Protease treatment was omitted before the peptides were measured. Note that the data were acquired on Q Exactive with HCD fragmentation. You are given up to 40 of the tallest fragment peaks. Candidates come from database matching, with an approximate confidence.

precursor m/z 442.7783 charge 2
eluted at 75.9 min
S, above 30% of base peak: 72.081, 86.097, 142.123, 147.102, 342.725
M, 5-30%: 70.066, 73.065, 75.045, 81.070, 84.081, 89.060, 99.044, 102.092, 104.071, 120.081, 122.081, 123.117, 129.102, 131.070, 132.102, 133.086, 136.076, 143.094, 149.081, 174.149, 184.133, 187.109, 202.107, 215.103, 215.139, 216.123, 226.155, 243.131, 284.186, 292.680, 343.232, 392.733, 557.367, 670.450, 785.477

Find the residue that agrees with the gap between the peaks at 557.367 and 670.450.
The difference is 113.083, which corresponds to leucine or isoleucine (L/I), residue mass 113.084.

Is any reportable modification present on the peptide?
No, there is none to report.

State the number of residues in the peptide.
It contains 8 residues.

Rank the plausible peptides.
{"VDLTLPKV": 0.95}

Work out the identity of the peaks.
343.232: y(3) | 557.367: y(5) | 670.450: y(6) | 785.477: y(7) | 215.103: b(2) | 187.109: a(2) | 70.066: P immonium | 72.081: V immonium | 84.081: K-NH3 immonium | 86.097: L/I immonium

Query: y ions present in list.
y3, y5, y6 and y7.

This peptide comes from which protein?
X-ray repair cross-complementing protein 6 (XRCC6, P12956), residues 504 to 511.